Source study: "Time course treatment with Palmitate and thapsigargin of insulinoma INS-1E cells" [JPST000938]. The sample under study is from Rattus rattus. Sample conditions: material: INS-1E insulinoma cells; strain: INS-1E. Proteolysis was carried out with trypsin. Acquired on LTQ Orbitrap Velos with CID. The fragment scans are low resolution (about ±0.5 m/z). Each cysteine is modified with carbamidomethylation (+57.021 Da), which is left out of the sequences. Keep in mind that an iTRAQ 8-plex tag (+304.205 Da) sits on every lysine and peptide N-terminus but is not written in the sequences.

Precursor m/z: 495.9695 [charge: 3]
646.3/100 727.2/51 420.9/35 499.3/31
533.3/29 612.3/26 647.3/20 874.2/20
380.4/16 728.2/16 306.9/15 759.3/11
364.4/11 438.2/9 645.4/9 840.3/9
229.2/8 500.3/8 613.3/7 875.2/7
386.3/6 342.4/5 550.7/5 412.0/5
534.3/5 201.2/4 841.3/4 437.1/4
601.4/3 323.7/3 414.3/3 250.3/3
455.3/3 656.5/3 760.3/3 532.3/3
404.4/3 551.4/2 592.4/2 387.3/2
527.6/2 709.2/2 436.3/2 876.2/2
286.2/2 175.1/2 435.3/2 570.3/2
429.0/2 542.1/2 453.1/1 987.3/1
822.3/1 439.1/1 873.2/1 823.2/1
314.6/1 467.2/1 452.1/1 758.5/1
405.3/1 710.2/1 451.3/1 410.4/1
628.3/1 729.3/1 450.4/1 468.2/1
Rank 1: DLLIDILT[Dehydrated]QR (85%); else none of these (15%)
Theoretical neutral mass: 1484.8869 Da | Mass error: -0.2 ppm | Explained intensity: 82% | Cleavages seen: 8 of 9 | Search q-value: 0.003 | Precursor neutral mass: 1484.887 Da
Fragment matches:
y4++ 250.3
y5++ 306.9
y6++ 364.4
b4++ 380.4
y3 386.3
y7++ 420.9
b5++ 438.2
y4 499.3
y4 iso1 500.3
b2 533.3
b2 iso1 534.3
b7++ 550.7
b8++ 592.4
y5 612.3
y5 iso1 613.3
b3 646.3
b3 iso1 647.3
b9++ 656.5
y6 727.2
y6 iso1 728.2
b4 759.3
b4 iso1 760.3
y7 840.3
y7 iso1 841.3
b5 874.2
b5 iso1 875.2